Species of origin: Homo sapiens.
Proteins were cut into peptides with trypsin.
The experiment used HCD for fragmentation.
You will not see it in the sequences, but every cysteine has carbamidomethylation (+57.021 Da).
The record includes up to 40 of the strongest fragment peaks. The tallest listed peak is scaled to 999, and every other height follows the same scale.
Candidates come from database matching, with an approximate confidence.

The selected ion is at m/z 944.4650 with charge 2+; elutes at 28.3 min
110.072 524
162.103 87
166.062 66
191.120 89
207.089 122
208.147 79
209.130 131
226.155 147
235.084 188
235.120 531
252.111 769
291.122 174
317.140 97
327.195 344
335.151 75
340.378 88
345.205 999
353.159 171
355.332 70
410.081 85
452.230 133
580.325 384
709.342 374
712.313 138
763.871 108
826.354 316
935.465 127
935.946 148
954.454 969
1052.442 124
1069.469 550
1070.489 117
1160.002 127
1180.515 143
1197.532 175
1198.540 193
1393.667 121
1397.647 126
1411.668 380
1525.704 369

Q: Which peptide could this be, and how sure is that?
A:
1. KPHNTIQDNMENYRK, very high, 99%

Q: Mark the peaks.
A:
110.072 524 imm H
162.103 87 unassigned
166.062 66 unassigned
191.120 89 unassigned
207.089 122 unassigned
208.147 79 b2-H2O
209.130 131 b2-NH3
226.155 147 b2
235.084 188 unassigned
235.120 531 internal PH
252.111 769 internal HN
291.122 174 unassigned
317.140 97 unassigned
327.195 344 unassigned
335.151 75 unassigned
340.378 88 unassigned
345.205 999 b3-H2O
353.159 171 internal HNT
355.332 70 unassigned
410.081 85 unassigned
452.230 133 unassigned
580.325 384 y4
709.342 374 unassigned
712.313 138 unassigned
763.871 108 unassigned
826.354 316 unassigned
935.465 127 p-H2O++
935.946 148 p-NH3++
954.454 969 y7
1052.442 124 y8-NH3
1069.469 550 y8
1070.489 117 unassigned
1160.002 127 unassigned
1180.515 143 y9-NH3
1197.532 175 y9
1198.540 193 y9 isotope
1393.667 121 y11-H2O
1397.647 126 unassigned
1411.668 380 y11
1525.704 369 y12

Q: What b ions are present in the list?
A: b2.